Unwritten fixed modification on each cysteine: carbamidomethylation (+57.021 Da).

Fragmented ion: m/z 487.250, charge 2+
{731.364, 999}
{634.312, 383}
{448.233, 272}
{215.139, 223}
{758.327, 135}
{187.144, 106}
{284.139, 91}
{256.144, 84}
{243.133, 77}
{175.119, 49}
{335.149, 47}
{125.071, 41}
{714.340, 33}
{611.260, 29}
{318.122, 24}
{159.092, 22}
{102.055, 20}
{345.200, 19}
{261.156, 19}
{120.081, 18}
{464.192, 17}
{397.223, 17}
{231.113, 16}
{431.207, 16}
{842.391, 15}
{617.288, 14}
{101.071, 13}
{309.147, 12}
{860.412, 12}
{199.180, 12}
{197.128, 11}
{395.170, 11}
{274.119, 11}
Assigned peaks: y1 (175.119), y2 (335.149), y3 (448.233), y4 (634.312), y5 (731.364), y6 (860.412), b2 (243.133), y2-NH3 (318.122), y3-NH3 (431.207), y4-NH3 (617.288), y4-NH3²⁺ (309.147), y5-NH3 (714.340), y6-H2O (842.391), a2 (215.139), int PW-CO (256.144), int PW (284.139), int PWL (397.223), imm. E (102.055), imm. W (159.092)
Peptide candidates:
1) LEPWLCR (0.99)
PTMs: only the fixed ones; Chemical formula: C44H68N12O11S; Calculated monoisotopic mass: 972.4851 Da; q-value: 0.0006; Measured neutral mass: 972.485 Da

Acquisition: The sample: material: cells. The digesting enzyme was trypsin. Spectra from Orbitrap Fusion Lumos.